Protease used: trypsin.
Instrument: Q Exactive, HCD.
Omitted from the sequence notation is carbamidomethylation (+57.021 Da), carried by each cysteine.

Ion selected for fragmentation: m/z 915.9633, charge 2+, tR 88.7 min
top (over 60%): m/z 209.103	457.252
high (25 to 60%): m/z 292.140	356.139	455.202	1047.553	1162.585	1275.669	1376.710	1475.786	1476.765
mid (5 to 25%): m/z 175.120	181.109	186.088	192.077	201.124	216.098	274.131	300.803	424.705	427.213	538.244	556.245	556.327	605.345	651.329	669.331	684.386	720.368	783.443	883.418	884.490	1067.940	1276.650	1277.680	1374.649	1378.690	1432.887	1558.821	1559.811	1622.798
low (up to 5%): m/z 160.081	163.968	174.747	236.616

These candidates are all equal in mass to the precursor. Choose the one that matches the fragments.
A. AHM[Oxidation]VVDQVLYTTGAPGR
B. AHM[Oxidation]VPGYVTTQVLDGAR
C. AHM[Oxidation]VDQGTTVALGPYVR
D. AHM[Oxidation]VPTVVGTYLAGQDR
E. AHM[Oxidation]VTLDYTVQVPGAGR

E = AHM[Oxidation]VTLDYTVQVPGAGR. b and y ions matched: 9 for A, 7 for B, 7 for C, 7 for D and 18 for E.

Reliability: very strong
Assigned peaks: 175.120 [y1], 457.252 [y5], 556.327 [y6], 684.386 [y7], 783.443 [y8], 884.490 [y9], 1047.553 [y10], 1162.585 [y11], 1275.669 [y12], 1376.710 [y13], 1475.786 [y14], 1622.798 [y15], 209.103 [b2], 356.139 [b3], 455.202 [b4], 556.245 [b5], 669.331 [b6], 1374.649 [b12], 1558.821 [y15-CH4SO], 292.140 [b3-CH4SO], 538.244 [b5-H2O], 651.329 [b6-H2O], 720.368 [b7-CH4SO], 181.109 [a2], 427.213 [a4], 186.088 [internal-GAG], 201.124 [internal-VT], 1559.811 [y15-CH4SO 13C]